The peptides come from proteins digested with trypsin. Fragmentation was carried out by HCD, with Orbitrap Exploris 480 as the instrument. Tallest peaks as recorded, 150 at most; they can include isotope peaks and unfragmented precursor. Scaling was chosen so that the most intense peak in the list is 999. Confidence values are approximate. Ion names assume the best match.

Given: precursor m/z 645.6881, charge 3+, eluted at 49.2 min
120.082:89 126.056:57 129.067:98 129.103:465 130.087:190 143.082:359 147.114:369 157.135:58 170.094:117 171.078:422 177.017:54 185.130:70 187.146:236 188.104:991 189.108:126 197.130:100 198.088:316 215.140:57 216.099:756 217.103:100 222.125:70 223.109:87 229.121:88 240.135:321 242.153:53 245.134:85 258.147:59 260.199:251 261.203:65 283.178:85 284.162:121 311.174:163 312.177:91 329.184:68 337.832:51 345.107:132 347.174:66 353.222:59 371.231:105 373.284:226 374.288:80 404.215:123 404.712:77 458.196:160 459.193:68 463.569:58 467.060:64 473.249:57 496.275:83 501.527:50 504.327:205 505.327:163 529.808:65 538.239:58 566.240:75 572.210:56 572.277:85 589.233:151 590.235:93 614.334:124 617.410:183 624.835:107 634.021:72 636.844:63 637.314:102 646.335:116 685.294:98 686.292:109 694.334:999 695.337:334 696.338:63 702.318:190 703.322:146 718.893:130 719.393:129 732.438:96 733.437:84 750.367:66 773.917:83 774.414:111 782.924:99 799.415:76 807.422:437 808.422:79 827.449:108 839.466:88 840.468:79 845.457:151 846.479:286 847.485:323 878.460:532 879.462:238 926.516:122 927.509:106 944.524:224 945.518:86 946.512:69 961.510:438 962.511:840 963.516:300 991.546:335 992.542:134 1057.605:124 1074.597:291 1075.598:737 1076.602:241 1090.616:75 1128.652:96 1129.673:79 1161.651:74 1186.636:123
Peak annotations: y6 = 694.334 | y8 = 878.460 | y1-H2O = 129.103 | y7 = 807.422 | y1 = 147.114 | y9 = 991.546 | y6 13C = 695.337 | b2-H2O = 240.135 | y8 13C = 879.462 | b9 = 944.524 | y1-NH3 = 130.087 | b8 = 845.457 | y9 13C = 992.542 | y14(2+) = 718.893 | y14(2+) 13C = 719.393 | b10 = 1057.605 | y7(2+) = 404.215 | b9-H2O = 926.516 | b7 = 774.414 | b8-H2O = 827.449 | b3 = 371.231 | y5 = 637.314 | y15(2+) = 782.924 | b11 = 1128.652 | immonium F = 120.082 | y16(2+) = 839.466 | y15-H2O(2+) = 773.917 | y9(2+) = 496.275 | y7 13C = 808.422 | y10 = 1090.616 | y11 = 1161.651 | internal AIGS = 329.184 | internal GFAA = 347.174 | y6 13C2 = 696.338 | b2 = 258.147 | b3-H2O = 353.222 | internal AAV = 242.153
Call: EKLQGFAAVLAIGSSRC[Carbamidomethyl]K
Chance of being right: 99%
Mods: carbamidomethylation on C17
Chemical formula: C84H143N25O25S
Theoretical neutral mass: 1934.0408 Da
Error: +0.9 ppm
Matched intensity: 36%
Order not fixed by the main ion series: E1-K2, G5-A7, S14-C17